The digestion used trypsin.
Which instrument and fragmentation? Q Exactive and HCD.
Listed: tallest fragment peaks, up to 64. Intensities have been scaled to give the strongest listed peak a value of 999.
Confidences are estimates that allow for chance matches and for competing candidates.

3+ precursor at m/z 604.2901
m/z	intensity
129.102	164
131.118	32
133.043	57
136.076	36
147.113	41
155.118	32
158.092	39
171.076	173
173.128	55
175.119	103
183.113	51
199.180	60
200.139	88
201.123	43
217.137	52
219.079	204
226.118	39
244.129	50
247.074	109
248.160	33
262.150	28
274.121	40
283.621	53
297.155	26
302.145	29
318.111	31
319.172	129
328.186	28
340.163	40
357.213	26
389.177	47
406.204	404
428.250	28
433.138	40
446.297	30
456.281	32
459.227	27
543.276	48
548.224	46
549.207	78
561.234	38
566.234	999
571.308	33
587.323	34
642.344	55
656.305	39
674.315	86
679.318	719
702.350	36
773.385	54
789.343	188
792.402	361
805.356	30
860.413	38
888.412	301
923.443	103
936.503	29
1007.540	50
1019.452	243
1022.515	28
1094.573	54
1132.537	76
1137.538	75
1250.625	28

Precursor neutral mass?
1809.848 Da, obtained as 3 × (m/z − 1.00728).

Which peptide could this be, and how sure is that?
DMADKIDVMLLC[+57.0215]SGSR
How sure: 0.99
Could also be: none in contention

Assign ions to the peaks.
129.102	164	none
131.118	32	none
133.043	57	immonium C(cam)
136.076	36	none
147.113	41	none
155.118	32	none
158.092	39	y(1)-NH3
171.076	173	none
173.128	55	none
175.119	103	y(1)
183.113	51	none
199.180	60	none
200.139	88	none
201.123	43	none
217.137	52	none
219.079	204	a(2)
226.118	39	none
244.129	50	int DK
247.074	109	b(2)
248.160	33	none
262.150	28	y(2)
274.121	40	int LC[+57.0215]
283.621	53	y(5)²⁺
297.155	26	none
302.145	29	y(3)-NH3
318.111	31	b(3)
319.172	129	y(3)
328.186	28	int IDV
340.163	40	y(6)²⁺
357.213	26	int DKI
389.177	47	y(4)-NH3
406.204	404	y(4)
428.250	28	int ADKI
433.138	40	b(4)
446.297	30	none
456.281	32	int KIDV
459.227	27	int IDVM
543.276	48	none
548.224	46	y(5)-H2O
549.207	78	y(5)-NH3
561.234	38	b(5)
566.234	999	y(5)
571.308	33	none
587.323	34	none
642.344	55	none
656.305	39	b(6)-H2O
674.315	86	b(6)
679.318	719	y(6)
702.350	36	none
773.385	54	none
789.343	188	b(7)
792.402	361	y(7)
805.356	30	none
860.413	38	a(8)
888.412	301	b(8)
923.443	103	y(8)
936.503	29	none
1007.540	50	none
1019.452	243	b(9)
1022.515	28	y(9)
1094.573	54	none
1132.537	76	b(10)
1137.538	75	y(10)
1250.625	28	y(11)

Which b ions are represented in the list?
b2, b3, b4, b5, b6, b7, b8, b9 and b10.

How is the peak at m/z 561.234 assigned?
Identity of m/z 561.234: b(5) - the first 5 residues (DMADK), charge 1+.

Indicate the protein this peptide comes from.
Meso-diaminopimelate D-dehydrogenase (ddh, A3DDX7, Acetivibrio thermocellus), residues 64 to 79.